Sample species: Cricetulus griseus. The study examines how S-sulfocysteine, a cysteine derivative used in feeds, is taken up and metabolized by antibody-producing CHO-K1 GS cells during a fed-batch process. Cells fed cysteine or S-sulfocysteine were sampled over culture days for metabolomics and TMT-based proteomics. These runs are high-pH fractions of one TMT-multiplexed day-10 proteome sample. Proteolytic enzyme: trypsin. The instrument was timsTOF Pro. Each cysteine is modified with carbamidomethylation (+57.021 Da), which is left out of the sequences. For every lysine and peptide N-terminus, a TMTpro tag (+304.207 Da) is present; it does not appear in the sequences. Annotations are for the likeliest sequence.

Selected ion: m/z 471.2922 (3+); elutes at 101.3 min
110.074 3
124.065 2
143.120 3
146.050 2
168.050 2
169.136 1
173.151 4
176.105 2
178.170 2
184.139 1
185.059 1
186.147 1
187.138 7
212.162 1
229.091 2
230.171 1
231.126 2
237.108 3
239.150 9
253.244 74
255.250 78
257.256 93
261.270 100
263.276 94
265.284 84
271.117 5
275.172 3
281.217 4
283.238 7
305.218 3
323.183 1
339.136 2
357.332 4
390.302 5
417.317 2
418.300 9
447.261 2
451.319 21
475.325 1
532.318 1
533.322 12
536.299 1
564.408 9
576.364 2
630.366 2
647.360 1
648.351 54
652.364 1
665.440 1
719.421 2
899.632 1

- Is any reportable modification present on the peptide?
  No, nothing to report.

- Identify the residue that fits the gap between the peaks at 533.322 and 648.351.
  Gap: 115.029 | Match: aspartate (D) | Residue mass: 115.027

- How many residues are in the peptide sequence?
  Residue count: 7.

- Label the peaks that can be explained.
  390.302 is a1; 418.300 is b1; 451.319 is y1; 533.322 is b2; 564.408 is y2; 648.351 is b3; 665.440 is y3

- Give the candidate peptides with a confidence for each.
  * IDDVTIK [95%]